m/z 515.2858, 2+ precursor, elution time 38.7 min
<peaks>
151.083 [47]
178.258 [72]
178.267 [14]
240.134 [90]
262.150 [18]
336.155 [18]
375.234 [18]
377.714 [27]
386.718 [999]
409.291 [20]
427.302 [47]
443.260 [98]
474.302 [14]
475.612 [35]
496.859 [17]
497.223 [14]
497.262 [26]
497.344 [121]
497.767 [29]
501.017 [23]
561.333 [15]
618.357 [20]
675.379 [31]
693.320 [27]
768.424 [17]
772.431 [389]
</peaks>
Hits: {"GSLPGGSVISR": 0.99}
PTMs: none | Formula: C43H76N14O15 | Theoretical neutral mass: 1028.5615 Da | Organism: Homo sapiens
Interpreted peaks: 240.13 is b3-18, 262.15 is y2, 375.23 is y3, 377.71 is y8-18^2+, 386.72 is y8^2+, 443.26 is y9^2+, 474.30 is y4, 561.33 is y5, 618.36 is y6, 675.38 is y7, 768.42 is b9, 772.43 is y8

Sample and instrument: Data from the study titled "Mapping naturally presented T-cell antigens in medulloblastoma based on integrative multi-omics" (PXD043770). The analysed material came from Homo sapiens. The sample: material: brain tumor tissue; clinical group: medulloblastoma; extract: HLA class I immunoprecipitation (W6/32). No digest: the peptides were measured without adding a protease. Peptides were fragmented with CID and the spectra were recorded on Orbitrap Fusion Lumos.